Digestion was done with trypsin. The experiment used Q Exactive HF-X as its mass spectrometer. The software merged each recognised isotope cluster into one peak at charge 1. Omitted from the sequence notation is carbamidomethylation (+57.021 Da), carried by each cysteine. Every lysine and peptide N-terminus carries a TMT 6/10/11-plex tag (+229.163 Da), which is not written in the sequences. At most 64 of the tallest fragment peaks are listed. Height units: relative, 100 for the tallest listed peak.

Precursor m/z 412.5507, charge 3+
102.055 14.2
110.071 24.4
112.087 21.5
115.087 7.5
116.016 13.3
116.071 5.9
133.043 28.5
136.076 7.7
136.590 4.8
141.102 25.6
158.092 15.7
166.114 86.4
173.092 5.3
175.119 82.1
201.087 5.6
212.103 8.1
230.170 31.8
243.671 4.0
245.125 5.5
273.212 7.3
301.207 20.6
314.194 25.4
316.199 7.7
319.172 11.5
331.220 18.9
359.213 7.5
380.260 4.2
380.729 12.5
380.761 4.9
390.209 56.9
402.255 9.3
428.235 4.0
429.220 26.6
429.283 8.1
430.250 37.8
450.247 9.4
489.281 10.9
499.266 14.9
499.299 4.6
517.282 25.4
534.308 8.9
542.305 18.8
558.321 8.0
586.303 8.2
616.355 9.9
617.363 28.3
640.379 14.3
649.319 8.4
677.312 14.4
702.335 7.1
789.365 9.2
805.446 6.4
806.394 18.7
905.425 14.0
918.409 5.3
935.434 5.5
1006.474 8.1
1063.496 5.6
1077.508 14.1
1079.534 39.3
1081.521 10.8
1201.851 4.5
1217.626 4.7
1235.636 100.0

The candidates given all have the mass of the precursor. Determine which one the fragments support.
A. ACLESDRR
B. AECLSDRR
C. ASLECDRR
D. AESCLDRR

Answer: D (AESCLDRR).

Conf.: 0.99
Assigned peaks:
| m/z | ion |
|---|---|
| 1235.636 | parent |
| 166.114 | y2²⁺ |
| 175.119 | y1 |
| 430.250 | b2 |
| 230.170 | whole tag |
| 133.043 | imm(C(cam)) |
| 429.220 | y3-NH3 |
| 517.282 | b3 |
| 314.194 | y2-NH3 |
| 112.087 | imm(R-NH3) |
| 301.207 | b1 |
| 331.220 | y2 |
| 542.305 | y4-NH3 |
| 806.394 | y6 |
| 158.092 | y1-NH3 |
| 499.266 | b3-H2O |
| 677.312 | b4 |
| 102.055 | imm(E) |
| 905.425 | b6 |
| 402.255 | a2 |
| 789.365 | y6-NH3 |
| 649.319 | a4 |
| 273.212 | a1 |
| 702.335 | y5-NH3 |
| 935.434 | y7 |
| 918.409 | y7-NH3 |
| 428.235 | y3-H2O |